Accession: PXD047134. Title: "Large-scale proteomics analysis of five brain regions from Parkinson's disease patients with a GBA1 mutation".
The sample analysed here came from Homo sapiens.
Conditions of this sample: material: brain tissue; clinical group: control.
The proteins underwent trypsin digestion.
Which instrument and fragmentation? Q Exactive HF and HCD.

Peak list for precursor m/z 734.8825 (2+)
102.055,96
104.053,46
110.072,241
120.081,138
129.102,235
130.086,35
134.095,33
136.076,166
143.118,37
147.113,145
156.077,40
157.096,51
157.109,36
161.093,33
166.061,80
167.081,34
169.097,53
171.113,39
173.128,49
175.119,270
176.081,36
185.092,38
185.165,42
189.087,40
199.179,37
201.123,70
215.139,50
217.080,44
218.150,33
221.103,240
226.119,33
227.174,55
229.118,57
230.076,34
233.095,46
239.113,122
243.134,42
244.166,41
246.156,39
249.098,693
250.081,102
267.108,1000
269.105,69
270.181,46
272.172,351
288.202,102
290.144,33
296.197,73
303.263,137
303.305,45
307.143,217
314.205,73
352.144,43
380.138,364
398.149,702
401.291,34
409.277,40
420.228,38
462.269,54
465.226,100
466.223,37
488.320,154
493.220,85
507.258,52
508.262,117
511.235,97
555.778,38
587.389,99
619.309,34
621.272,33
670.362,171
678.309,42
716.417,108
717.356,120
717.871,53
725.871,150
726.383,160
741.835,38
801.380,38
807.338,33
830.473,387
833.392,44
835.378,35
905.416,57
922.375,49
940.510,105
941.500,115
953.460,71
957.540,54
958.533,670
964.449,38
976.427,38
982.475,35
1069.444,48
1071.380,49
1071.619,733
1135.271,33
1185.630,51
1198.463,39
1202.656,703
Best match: EHMIQNEVSILR (99%)
Mass error: +0.0 ppm
From protein: Serine/threonine-protein kinase DCLK1 (DCLK1, O15075)
Species: Homo sapiens
Residues whose order the peaks leave open: N6-E7
Ions assigned: {"102.055": "a1", "104.053": "imm. M", "110.072": "imm. H", "157.109": "y1-18", "173.128": "int SI-28", "175.119": "y1", "199.179": "int IL-28", "201.123": "int SI", "227.174": "int IL", "229.118": "int EV", "239.113": "a2", "249.098": "b2-18", "267.108": "b2", "269.105": "int HM", "288.202": "y2", "296.197": "int SIL-18", "314.205": "int SIL", "380.138": "b3-18", "398.149": "b3", "401.291": "y3", "488.320": "y4", "493.220": "b4-18", "511.235": "b4", "587.389": "y5", "670.362": "y11(2+)", "725.871": "precursor-18(2+)", "830.473": "y7", "941.500": "y8-17", "958.533": "y8", "1071.619": "y9", "1185.630": "y10-17", "1202.656": "y10"}